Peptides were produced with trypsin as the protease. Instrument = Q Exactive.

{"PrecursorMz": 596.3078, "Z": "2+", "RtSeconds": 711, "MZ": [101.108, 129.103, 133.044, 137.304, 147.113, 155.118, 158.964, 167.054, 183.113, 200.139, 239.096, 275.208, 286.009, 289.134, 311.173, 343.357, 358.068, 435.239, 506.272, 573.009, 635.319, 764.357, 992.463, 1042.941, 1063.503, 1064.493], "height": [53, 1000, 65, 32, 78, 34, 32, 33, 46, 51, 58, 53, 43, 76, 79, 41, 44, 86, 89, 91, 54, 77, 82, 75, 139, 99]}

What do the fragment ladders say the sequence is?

A precursor at m/z 596.3078 with charge 2+ means a neutral mass of 1190.601 Da.

y series, read from the C-terminus, starting from water plus a proton (19.018):
y1 147.113: +128.095 = K
y2 275.208: +128.095 = K
y3 435.239: +160.031 = C(+57.02)
y4 506.272: +71.033 = A
y5 635.319: +129.047 = E
y6 764.357: +129.038 = E
y8 992.463: +228.106 = maybe D + L/I, or E + V, or M + P; order not shown
y9 1063.503: +71.040 = A
Difference between MH+ and the last y ion: 128.11 = K

These steps get as far as KA[228.106 Da]EEAC[+57.0215]KK, leaving the gaps open.

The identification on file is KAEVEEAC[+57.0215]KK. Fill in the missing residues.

228.106 = EV (calculated 228.111)
The peptide's calculated mass is 1190.597 Da.

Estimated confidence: 99%
What each peak is:
101.108,a1
129.103,y1-H2O
133.044,C(cam) immonium
147.113,y1
183.113,b2-NH3
200.139,b2
275.208,y2
311.173,b3-H2O
435.239,y3
506.272,y4
635.319,y5
764.357,y6
992.463,y8
1063.503,y9